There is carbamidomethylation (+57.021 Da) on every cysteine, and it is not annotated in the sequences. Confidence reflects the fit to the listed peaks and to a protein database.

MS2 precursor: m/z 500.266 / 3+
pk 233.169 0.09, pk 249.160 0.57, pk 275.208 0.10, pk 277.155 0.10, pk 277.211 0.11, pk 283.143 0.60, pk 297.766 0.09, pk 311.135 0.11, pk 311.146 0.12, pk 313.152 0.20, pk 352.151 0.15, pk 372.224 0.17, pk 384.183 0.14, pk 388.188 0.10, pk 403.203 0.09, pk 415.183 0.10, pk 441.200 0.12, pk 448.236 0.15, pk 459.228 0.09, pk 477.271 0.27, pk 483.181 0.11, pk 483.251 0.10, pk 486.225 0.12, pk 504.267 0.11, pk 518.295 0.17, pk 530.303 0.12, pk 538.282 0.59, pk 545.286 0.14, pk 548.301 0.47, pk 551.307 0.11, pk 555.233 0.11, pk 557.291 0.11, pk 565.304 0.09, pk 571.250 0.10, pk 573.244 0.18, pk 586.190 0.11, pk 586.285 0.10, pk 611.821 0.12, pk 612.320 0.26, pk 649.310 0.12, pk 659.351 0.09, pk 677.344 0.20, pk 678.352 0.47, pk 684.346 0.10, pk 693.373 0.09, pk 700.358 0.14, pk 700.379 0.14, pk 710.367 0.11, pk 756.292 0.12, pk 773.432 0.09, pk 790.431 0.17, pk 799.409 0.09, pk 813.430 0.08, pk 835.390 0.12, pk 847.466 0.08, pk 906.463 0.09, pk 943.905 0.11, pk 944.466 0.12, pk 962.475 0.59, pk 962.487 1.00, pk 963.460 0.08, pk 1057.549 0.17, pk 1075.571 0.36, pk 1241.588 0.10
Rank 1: IYFLN[+0.9840]GIEASDKK (99%)
Calculated mass: 1497.7715 Da; Cleavages seen: 9 of 12; Protein's organism: Flavobacterium johnsoniae; Order taken from the database: I1-Y2, S10-D11
Peak identities: 249.160 a2 | 275.208 y2 | 277.155 b2 | 372.224 y3-H2O | 415.183 int(N[+0.9840]GIE) | 477.271 y4 | 530.303 y5-H2O | 538.282 y10++ | 548.301 y5 | 611.821 y11++ | 677.344 y6 | 684.346 y12-H2O++ | 790.431 y7 | 847.466 y8 | 944.466 y9-H2O | 962.475 y9 | 1057.549 y10-H2O | 1075.571 y10

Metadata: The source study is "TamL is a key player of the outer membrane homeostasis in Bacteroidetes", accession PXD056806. Sample source (organism): Flavobacterium johnsoniae. Conditions of this sample: medium: CYE medium. For digestion, trypsin was used. The peptides were measured on timsTOF Pro.